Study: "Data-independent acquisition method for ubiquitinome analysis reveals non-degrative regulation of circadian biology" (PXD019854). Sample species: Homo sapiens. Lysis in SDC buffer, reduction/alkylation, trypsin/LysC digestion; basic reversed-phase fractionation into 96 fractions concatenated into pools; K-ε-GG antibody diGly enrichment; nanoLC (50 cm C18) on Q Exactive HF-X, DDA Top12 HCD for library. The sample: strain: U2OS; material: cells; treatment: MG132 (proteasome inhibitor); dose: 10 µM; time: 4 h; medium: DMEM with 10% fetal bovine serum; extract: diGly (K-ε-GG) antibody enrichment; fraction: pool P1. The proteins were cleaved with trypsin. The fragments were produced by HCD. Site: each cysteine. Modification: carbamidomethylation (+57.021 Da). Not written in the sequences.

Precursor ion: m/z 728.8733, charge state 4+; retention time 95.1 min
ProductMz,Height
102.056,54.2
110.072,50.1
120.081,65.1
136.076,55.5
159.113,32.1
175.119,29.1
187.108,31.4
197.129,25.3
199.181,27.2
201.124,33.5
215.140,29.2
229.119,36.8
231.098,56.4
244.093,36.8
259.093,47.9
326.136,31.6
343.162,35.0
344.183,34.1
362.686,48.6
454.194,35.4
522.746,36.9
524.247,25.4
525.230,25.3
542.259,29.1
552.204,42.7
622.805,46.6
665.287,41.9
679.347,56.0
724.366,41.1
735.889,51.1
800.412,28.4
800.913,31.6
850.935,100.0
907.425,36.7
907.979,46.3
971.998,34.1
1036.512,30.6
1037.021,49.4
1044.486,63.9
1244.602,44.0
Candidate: QDVAGALSVEEITELLSLHK[GG]LCCGR
Match confidence: 99%
Runners-up: none found
Calculated monoisotopic mass: 2911.4532 Da
Matched intensity: 85%
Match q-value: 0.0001
Neutral mass: 2911.464 Da
Annotation: 850.935 is y13(2+); 1044.486 is y7; 231.098 is internal-TE; 679.347 is y10(2+); 102.056 is imm E; 735.889 is y11(2+); 110.072 is imm H; 1037.021 is y16(2+) 13C; 259.093 is internal-EE; 622.805 is y9(2+); 1244.602 is y9; 552.204 is y4; 665.287 is y5; 724.366 is y17(3+); 522.746 is y7(2+); 229.119 is internal-VE; 244.093 is b2; 907.425 is y6; 454.194 is b5-NH3; 343.162 is b3; 971.998 is y15(2+); 344.183 is internal-EIT; 201.124 is internal-LS; 159.113 is internal-SV-CO; 326.136 is b3-NH3; 800.913 is y12(2+) 13C; 187.108 is internal-SV; 1036.512 is y16(2+); 215.140 is internal-IT; 175.119 is y1; 542.259 is b6; 800.412 is y12(2+); 524.247 is b6-H2O; 525.230 is b6-NH3; 197.129 is internal-IT-H2O